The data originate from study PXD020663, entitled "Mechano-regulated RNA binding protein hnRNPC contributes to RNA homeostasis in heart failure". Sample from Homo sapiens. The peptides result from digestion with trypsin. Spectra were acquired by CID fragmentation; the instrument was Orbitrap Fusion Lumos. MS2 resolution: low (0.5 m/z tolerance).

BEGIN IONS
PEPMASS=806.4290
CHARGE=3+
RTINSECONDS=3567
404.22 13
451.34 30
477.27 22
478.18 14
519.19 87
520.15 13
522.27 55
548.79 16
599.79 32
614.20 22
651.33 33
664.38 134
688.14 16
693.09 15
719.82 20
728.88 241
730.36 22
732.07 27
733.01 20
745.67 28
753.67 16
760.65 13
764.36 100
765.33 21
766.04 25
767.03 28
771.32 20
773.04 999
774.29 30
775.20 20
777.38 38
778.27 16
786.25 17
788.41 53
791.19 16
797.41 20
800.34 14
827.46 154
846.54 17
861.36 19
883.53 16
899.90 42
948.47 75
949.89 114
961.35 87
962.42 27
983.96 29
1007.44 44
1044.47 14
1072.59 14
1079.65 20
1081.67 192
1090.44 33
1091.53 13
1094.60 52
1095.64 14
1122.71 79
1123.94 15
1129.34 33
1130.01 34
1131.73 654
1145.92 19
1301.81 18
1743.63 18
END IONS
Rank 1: [TMTpro]-VDK[Succinyl]VDEERYDIEAK[TMTpro]
Confidence: high, 90%
Modified residues: a TMTpro tag on the N-terminus, succinylation on K3 and a TMTpro tag on K14; Elemental formula: C93[13C]14H171N21[15N]4O37; Explained intensity: 34%; Organism: Homo sapiens
Peak annotations:
- 451.34: y1
- 522.27: y2
- 651.33: y3
- 764.36: y4
- 599.79: y7(2+)
- 664.38: y8(2+)
- 728.88: y9(2+)
- 949.89: y12(2+)
- 1007.44: y13(2+)
- 404.22: b1
- 519.19: b2
- 961.35: b5
- 1090.44: b6
- 827.46: b10(2+)
- 948.47: b12(2+)
- 983.96: b13(2+)
- 777.38: y10-H2O(2+)
- 730.36: b3-NH3
- 520.15: b2 M+1
- 765.33: y4 M+1
- 962.42: b5 M+1
- 1091.53: b6 M+1